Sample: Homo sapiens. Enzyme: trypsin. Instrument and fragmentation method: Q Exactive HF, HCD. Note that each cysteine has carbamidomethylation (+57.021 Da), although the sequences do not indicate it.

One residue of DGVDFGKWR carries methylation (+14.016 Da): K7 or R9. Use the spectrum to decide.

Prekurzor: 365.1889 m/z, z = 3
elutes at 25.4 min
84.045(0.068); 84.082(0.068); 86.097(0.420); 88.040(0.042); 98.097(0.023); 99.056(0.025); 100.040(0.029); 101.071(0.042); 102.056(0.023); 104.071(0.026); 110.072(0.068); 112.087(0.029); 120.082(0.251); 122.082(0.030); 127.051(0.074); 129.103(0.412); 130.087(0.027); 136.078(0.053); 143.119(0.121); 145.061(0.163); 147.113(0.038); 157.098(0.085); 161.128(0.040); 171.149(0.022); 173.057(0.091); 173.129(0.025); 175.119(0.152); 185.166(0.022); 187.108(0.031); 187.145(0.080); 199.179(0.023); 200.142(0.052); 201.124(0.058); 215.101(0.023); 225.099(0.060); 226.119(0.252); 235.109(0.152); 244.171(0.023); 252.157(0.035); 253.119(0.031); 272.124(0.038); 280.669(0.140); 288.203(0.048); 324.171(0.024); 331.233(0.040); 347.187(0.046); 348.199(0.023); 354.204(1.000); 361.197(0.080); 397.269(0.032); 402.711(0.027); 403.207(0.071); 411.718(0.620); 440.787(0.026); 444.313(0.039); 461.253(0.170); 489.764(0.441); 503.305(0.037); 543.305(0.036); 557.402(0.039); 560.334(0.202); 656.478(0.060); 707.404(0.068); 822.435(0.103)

Answer: K7 (DGVDFGK[+14.0157]WR). Judged by y1+ at 175.119 and y2+ at 361.197, the fit is to K7 and not to R9.

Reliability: 90%
Ions assigned: a1+ = 88.040, imm. R-NH3 = 112.087, imm. F = 120.082, internal GV-CO = 129.103, a2+ = 145.061, internal GV = 157.098, b2+ = 173.057, y1+ = 175.119, internal VD-CO = 187.108, internal GK[+14.0157] = 200.142, internal VD = 215.101, y3++ = 252.157, b3+ = 272.124, y4++ = 280.669, y5++ = 354.204, y2+ = 361.197, y6-H2O++ = 402.711, y6-NH3++ = 403.207, y6++ = 411.718, y7++ = 461.253, y8++ = 489.764, y3+ = 503.305, y4-NH3+ = 543.305, y4+ = 560.334, y5+ = 707.404, y6+ = 822.435